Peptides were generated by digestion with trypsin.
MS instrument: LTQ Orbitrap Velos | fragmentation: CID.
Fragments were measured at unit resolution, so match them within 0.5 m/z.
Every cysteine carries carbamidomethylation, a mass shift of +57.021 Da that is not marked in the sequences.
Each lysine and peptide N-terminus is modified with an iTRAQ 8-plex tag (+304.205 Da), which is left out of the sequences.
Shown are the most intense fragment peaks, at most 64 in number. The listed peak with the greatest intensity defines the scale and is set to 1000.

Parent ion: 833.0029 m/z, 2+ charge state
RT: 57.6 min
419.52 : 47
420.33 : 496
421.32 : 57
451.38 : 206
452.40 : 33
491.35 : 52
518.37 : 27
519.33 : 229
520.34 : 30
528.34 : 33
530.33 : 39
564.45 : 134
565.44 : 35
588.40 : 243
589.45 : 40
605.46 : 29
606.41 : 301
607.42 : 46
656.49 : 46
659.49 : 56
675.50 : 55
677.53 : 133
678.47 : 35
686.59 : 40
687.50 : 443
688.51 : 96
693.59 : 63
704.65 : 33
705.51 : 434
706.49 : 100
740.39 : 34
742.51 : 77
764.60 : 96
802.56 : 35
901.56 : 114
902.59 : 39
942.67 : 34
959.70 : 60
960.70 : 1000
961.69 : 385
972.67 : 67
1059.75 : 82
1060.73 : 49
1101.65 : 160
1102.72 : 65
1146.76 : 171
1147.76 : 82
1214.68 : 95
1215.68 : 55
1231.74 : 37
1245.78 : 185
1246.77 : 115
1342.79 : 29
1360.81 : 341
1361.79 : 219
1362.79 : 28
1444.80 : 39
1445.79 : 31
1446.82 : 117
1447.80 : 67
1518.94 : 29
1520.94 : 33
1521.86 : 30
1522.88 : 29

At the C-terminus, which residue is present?
Lysine, K.

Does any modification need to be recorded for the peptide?
No modification to report.

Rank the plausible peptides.
* DVSVPVAEIK, firm, 99%

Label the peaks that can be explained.
y1 451.38
y2 564.45
y3 693.59
y4 764.60
y6 960.70
y7 1059.75
y8 1146.76
y9 1245.78
b1 420.33
b2 519.33
b3 606.41
b4 705.51
b5 802.56
b6 901.56
b7 972.67
b8 1101.65
b9 1214.68
y3-H2O 675.50
y6-H2O 942.67
b3-H2O 588.40
b4-H2O 687.50
a2 491.35
a4 677.53
b1 M+1 421.32
y1 M+1 452.40
b2 M+1 520.34
y2 M+1 565.44
b3-H2O M+1 589.45
b3 M+1 607.42
b4-H2O M+1 688.51
b4 M+1 706.49
b6 M+1 902.59
y6 M+1 961.69
y7 M+1 1060.73
b8 M+1 1102.72
y8 M+1 1147.76
b9 M+1 1215.68
y9 M+1 1246.77

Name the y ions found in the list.
y1, y2, y3, y4, y6, y7, y8 and y9.

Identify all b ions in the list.
b1, b2, b3, b4, b5, b6, b7, b8 and b9.

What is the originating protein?
Phosphofurin acidic cluster sorting protein 1 (Pacs1, O88588, Rattus norvegicus), residues 238 to 247.

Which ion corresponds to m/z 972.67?
m/z 972.67 is identified as b7, representing the first 7 residues (DVSVPVA), charge 1+.